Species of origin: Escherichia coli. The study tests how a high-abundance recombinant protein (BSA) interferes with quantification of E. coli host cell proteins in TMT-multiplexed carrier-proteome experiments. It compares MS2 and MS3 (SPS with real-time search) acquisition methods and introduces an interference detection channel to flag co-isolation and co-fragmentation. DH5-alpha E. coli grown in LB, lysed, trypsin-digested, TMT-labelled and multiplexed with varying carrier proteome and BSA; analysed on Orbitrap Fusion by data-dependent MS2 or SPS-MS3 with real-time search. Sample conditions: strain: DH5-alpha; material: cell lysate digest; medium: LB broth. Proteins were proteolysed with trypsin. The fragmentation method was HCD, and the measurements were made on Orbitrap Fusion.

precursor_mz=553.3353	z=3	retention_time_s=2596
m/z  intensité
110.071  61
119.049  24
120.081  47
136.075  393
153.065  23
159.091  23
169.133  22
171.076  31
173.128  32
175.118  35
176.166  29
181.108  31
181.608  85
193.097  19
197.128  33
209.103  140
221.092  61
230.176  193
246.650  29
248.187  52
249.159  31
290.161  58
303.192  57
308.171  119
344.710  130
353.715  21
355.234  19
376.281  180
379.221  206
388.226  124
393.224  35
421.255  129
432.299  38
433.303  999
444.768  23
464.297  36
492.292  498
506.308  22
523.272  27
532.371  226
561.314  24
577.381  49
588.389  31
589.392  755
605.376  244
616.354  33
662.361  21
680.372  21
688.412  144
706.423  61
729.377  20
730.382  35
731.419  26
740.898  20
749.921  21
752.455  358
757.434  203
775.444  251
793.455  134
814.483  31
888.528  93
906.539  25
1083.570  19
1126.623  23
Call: HAVIALTSIYGVGK(+229.16)
Match confidence: 0.99
Modifications: a TMT 6/10/11-plex tag on K14
Formula: C74[13C]4H129N18[15N]O20
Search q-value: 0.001
Protein's organism: Escherichia coli
Peak annotations:
110.071: immonium H
136.075: immonium Y
181.108: a2
193.097: YG-CO internal
209.103: b2
221.092: YG internal
246.650: b5++
290.161: b3-H2O
303.192: b6++
308.171: b3
344.710: b7-H2O++
353.715: b7++
355.234: AVIA internal
388.226: b8-H2O++
421.255: b4
444.768: b9-H2O++
464.297: a5
492.292: b5
577.381: a6
605.376: b6
688.412: b7-H2O
706.423: b7
752.455: y5
775.444: b8-H2O
793.455: b8
888.528: b9-H2O
906.539: b9
1126.623: b11